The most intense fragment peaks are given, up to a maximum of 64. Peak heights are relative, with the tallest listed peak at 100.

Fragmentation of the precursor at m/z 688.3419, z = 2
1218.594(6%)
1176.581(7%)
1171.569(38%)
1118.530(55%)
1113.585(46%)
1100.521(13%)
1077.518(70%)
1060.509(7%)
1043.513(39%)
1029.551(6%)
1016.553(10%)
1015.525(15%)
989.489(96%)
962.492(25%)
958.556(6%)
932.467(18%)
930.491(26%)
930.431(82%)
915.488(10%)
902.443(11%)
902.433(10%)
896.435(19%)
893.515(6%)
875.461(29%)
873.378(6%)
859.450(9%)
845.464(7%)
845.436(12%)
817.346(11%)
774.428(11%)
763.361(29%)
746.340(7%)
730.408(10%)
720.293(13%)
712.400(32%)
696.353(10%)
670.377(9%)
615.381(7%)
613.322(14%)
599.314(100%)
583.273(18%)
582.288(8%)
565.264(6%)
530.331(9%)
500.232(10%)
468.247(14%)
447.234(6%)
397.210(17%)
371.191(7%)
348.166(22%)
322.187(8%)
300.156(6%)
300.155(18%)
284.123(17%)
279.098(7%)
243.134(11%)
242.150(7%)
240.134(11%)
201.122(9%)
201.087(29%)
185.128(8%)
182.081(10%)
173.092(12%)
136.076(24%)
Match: GSIEGSDDVEIVR
Reliability: 99%
Molecular formula: C56H94N16O24; Precursor mass error: +4.8 ppm; Share of listed intensity explained: 22%; Bond coverage: 6 of 12; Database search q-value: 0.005
Matched peaks: b3-H2O at 240.134, int IEG at 300.155, y5 at 615.381, y6-H2O at 712.400, y6 at 730.408, y7 at 845.436, y8 at 932.467, y9 at 989.489, y10-H2O at 1100.521, y10 at 1118.530

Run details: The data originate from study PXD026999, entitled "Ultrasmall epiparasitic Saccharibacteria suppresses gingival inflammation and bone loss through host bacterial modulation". This one is from Schaalia odontolytica. Conditions of this sample: material: cell wall; medium: brain heart infusion (BHI) broth; time: 24 h growth; extract: mutanolysin-released cell wall proteins. Peptides were produced with trypsin as the protease. Run on Orbitrap Fusion.